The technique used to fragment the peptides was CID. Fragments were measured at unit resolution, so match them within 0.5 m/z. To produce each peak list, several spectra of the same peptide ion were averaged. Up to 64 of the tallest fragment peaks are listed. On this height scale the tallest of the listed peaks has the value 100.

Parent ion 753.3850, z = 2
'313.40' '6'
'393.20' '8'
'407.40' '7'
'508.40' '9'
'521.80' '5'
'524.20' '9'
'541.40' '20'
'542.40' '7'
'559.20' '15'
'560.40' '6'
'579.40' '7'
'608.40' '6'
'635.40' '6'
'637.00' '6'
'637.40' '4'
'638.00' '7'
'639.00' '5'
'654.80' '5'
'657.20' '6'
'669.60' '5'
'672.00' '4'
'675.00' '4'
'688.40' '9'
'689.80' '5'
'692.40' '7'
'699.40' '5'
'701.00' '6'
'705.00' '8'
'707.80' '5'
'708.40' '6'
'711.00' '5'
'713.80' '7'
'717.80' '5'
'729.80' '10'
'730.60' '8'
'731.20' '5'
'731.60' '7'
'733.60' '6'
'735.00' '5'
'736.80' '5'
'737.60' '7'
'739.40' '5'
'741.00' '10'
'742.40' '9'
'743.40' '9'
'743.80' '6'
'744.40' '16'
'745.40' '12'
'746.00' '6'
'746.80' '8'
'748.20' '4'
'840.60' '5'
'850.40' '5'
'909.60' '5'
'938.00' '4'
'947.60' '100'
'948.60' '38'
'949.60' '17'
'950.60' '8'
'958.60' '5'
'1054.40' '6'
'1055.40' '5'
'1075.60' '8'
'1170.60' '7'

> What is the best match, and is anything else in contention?
LSETQPSAIATTMR
Estimated confidence: 0.99

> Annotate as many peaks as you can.
407.40 -> y(3); 508.40 -> y(4); 541.40 -> b(5)-H2O; 559.20 -> b(5); 579.40 -> y(5); 692.40 -> y(6); 744.40 -> precursor-H2O++; 909.60 -> b(9)-H2O; 947.60 -> y(9); 948.60 -> y(9) isotope; 1075.60 -> y(10)

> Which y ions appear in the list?
y3, y4, y5, y6, y9 and y10.

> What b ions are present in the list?
b5.

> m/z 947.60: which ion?
The peak at m/z 947.60 comes from y(9), that is, the last 9 residues (PSAIATTMR), charge 1+.

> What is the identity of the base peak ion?
Peak m/z 947.60 -> y(9): the last 9 residues (PSAIATTMR), charge 1+.